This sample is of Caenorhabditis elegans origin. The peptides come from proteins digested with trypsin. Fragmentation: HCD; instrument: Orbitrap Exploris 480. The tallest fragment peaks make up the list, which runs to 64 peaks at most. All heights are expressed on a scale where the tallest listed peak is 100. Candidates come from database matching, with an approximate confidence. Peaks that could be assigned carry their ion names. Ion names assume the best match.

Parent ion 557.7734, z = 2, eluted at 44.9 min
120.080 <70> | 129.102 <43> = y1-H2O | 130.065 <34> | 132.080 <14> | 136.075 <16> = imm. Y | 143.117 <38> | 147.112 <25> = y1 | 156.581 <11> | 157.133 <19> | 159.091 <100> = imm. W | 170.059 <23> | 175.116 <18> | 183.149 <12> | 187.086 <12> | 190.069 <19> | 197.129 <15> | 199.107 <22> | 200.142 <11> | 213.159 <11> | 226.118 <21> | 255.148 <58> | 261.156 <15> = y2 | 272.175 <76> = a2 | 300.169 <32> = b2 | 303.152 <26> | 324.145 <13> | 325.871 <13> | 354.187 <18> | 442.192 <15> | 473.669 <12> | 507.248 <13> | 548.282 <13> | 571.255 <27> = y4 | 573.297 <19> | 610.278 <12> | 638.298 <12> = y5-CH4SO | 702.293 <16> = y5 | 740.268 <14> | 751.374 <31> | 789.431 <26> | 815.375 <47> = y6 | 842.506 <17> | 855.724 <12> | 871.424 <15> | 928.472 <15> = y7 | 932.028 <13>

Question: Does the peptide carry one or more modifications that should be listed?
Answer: Yes, it carries oxidation on M5.

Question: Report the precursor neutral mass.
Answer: In daltons, 1113.532, from (m/z − 1.00728) × 2.

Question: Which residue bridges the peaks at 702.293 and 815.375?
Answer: Subtraction gives 113.082, which matches the residue mass of leucine or isoleucine (L/I) (113.084).

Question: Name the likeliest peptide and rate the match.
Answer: {"WLIMM[Oxidation]YNK": "95%"}

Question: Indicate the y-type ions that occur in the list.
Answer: y1, y2, y4, y5, y6 and y7.

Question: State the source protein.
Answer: SWI/SNF-related matrix-associated actin-dependent regulator of chromatin subfamily A containing DEAD/H box 1 homolog (smrd-1, G5EDG2), residues 404 to 411.

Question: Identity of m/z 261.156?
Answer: The peak at m/z 261.156 is assigned to y2, which represents the last 2 residues (NK), charge 1+.